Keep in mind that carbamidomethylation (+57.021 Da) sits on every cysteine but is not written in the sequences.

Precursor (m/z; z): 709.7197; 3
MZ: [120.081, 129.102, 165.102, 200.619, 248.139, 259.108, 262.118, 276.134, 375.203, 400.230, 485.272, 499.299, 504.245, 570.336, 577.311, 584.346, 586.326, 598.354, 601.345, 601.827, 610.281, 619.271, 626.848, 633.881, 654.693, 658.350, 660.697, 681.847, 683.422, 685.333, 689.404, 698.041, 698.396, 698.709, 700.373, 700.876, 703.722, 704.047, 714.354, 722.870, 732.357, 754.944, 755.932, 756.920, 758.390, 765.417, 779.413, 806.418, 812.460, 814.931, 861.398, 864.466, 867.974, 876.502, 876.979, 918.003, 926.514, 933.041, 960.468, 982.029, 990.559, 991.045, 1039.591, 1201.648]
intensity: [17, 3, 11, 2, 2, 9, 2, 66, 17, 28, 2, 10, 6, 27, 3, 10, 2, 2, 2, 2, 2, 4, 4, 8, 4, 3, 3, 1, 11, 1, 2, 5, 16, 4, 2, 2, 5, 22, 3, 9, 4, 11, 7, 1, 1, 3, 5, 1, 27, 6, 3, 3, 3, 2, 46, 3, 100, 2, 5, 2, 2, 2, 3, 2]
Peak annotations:
400.230  y4
200.619  y4++
499.299  y5 +V
570.336  y6 +A
683.422  y7 +I
812.460  y8 +E
926.514  y9 +N
1039.591  y10 +I
584.346  y11++ +K
633.881  y12++ +V
698.396  y13++ +E
754.944  y14++ +L
876.979  y16++ +ED
660.697  y18+++ +QV
276.134  b2 +FQ
375.203  b3 +V
504.245  b4 +E
619.271  b5 +D
732.357  b6 +L
861.398  b7 +E
960.468  b8 +V
1201.648  b10 +KI
658.350  b11++ +N
722.870  b12++ +E
779.413  b13++ +I
814.931  b14++ +A
864.466  b15++ +V
867.974  y16-H2O++
918.003  y17-NH3++
982.029  y18-NH3++
259.108  b2-NH3
806.418  b14-NH3++
248.139  a2
703.722  parent-H2O+++
704.047  parent-NH3+++
485.272  internal KINE
120.081  immonium F
ID: FQVEDLEVKINEIAVPGAR
Certainty: almost certain, 99%
Not ruled out: none close
Molecular formula: C95H155N25O30
Calculated monoisotopic mass: 2126.1372 Da
Precursor error: +0.0 ppm
Stretches of unproven order: P16-R19

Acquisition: Sample details: run type: standard. Peptides were fragmented with HCD. The peptides are synthetic standards.